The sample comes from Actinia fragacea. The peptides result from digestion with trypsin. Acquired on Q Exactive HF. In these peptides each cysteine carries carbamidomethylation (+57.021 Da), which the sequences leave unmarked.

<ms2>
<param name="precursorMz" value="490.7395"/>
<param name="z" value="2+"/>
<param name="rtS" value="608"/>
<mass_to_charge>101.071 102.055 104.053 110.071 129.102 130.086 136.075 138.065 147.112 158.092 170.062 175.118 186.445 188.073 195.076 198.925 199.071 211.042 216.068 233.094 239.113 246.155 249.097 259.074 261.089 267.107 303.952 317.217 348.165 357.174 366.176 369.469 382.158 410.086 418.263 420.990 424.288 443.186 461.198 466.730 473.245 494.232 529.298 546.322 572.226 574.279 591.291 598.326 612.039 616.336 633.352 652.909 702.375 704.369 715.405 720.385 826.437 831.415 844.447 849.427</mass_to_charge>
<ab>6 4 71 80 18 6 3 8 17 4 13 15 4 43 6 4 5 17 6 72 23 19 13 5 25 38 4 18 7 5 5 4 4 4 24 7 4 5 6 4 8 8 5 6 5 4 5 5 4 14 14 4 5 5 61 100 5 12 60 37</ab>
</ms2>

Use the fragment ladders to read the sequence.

For precursor m/z 490.7395 and charge 2+: neutral mass 979.464 Da.

From the C-terminus, the y series, with water plus one proton (19.018) as its origin:
y1 147.112: +128.094 = K
y3 317.217: +170.105 = a mass that would fit A + V, or G + L/I
y4 418.263: +101.046 = T
y5 546.322: +128.059 = Q
y6 633.352: +87.030 = S
y7 720.385: +87.033 = S
y8 849.427: +129.042 = E
Subtracting the last y ion from MH+: 131.04 = M

These steps get as far as MESSQT[170.105]K, leaving the gaps open.

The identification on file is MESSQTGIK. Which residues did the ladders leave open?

170.105: GI, 170.106 by calculation
Peptide mass: 979.464 Da (calculated).

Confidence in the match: confident
Ion assignments: 720.385 is y7, 233.094 is a2, 104.053 is immonium M, 849.427 is y8, 261.089 is b2, 418.263 is y4, 317.217 is y3, 129.102 is y1-H2O, 147.112 is y1, 633.352 is y6, 831.415 is y8-H2O, 130.086 is y1-NH3, 546.322 is y5, 101.071 is immonium Q, 702.375 is y7-H2O, 529.298 is y5-NH3, 102.055 is immonium E
Further peaks fit a co-eluting peptide: HEVQIEAR/2 at m/z 491.26, with 175.118 is y1, 246.155 is y2, 267.107 is b2, 366.176 is b3, 494.232 is b4, 616.336 is y5, 715.405 is y6, 844.447 is y7